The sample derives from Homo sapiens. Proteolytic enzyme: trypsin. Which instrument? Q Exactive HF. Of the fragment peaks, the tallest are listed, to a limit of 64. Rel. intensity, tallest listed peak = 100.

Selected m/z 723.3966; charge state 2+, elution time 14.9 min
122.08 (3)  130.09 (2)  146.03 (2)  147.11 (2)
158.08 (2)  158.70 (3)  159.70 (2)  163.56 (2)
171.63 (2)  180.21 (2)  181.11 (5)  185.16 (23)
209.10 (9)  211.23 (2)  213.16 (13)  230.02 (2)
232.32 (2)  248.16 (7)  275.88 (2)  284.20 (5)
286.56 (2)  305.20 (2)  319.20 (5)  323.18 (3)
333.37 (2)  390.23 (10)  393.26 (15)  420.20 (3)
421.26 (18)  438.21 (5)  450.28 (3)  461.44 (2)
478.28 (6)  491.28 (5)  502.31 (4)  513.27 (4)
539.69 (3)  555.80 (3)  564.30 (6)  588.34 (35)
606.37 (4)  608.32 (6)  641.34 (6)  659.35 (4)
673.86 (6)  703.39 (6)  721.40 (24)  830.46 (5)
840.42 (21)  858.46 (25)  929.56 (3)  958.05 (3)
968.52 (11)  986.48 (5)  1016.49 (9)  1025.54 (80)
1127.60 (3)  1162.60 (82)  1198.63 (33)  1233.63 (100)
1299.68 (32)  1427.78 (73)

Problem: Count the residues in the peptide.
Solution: Its length is 14 residues.

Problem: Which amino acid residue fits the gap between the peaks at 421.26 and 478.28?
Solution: Here the gap is 57.02, a match for glycine (G) with its residue mass of 57.02.

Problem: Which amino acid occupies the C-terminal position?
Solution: It is lysine (K).

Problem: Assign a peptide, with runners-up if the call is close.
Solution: VIAHGKDHPTAATK
Reliability: 99%

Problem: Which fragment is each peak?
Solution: 130.09: y(1)-NH3, 147.11: y(1), 181.11: int(AH-CO), 185.16: a(2), 209.10: int(AH), 213.16: b(2), 248.16: y(2), 284.20: b(3), 319.20: y(3), 323.18: int(HGK), 390.23: y(4), 393.26: a(4), 421.26: b(4), 438.21: int(HGKD), 450.28: a(5), 478.28: b(5), 491.28: y(5), 513.27: y(10)++, 564.30: b(11)++, 588.34: y(6), 606.37: b(6), 608.32: y(12)-H2O++, 641.34: b(13)-H2O++, 673.86: y(13)++, 703.39: b(7)-H2O, 721.40: b(7), 830.46: a(8), 840.42: y(8), 858.46: b(8), 968.52: y(9), 1025.54: y(10), 1127.60: b(11), 1162.60: y(11), 1198.63: b(12), 1233.63: y(12), 1299.68: b(13)